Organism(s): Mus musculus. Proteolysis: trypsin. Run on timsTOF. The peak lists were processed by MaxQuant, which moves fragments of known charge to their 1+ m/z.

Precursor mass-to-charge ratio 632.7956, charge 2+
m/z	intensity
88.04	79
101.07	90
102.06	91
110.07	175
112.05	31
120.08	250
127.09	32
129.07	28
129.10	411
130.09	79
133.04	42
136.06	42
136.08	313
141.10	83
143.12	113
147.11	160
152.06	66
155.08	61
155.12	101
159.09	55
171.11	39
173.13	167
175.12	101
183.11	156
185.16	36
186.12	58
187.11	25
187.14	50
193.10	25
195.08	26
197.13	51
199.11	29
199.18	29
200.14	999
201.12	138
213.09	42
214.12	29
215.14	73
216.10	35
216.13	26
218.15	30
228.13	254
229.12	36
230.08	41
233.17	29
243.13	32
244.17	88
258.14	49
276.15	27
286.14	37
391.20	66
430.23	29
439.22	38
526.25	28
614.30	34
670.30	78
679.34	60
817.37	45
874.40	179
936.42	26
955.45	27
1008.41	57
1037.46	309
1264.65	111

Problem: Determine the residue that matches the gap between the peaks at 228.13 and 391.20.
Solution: The residue matching the gap of 163.07 is tyrosine (Y), residue mass 163.06.

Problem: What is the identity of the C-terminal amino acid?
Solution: Residue: lysine (K).

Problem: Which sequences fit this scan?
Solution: NIYGFGSSYEK, near certain, 99%

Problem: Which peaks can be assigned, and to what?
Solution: 102.06 = immonium E, 120.08 = immonium F, 129.10 = y1-H2O, 130.09 = y1-NH3, 136.08 = immonium Y, 147.11 = y1, 200.14 = a2, 228.13 = b2, 258.14 = y2-H2O, 276.15 = y2, 391.20 = b3, 439.22 = y3, 526.25 = y4, 670.30 = y6, 817.37 = y7, 874.40 = y8, 1037.46 = y9

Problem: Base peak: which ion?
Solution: At m/z 200.14: a2, corresponding to the first 2 residues (NI), charge 1+, minus CO.

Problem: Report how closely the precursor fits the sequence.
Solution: A theoretical m/z of 632.7959 puts the error at -0.4 ppm.